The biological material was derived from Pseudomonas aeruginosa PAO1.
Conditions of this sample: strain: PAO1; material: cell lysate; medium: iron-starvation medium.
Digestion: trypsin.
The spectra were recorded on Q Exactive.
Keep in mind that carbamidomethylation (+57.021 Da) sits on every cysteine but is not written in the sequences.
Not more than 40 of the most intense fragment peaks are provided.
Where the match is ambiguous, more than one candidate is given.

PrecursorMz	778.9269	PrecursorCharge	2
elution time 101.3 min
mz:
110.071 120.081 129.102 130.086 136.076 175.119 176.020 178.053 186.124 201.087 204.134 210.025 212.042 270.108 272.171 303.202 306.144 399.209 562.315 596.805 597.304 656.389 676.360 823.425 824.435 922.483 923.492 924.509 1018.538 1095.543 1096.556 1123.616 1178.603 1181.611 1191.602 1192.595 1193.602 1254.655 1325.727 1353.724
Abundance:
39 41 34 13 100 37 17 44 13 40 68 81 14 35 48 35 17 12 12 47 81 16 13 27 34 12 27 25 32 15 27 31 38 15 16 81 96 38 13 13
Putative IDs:
1. LNPEREVTIAMVGK (60%)
Observed mass: 1555.839 Da
Annotation: 129.102 [y1-H2O], 130.086 [y1-NH3], 186.124 [y2-H2O], 204.134 [y2], 303.202 [y3], 562.315 [b10++], 1123.616 [b10], 1254.655 [b11], 1325.727 [a12], 1353.724 [b12]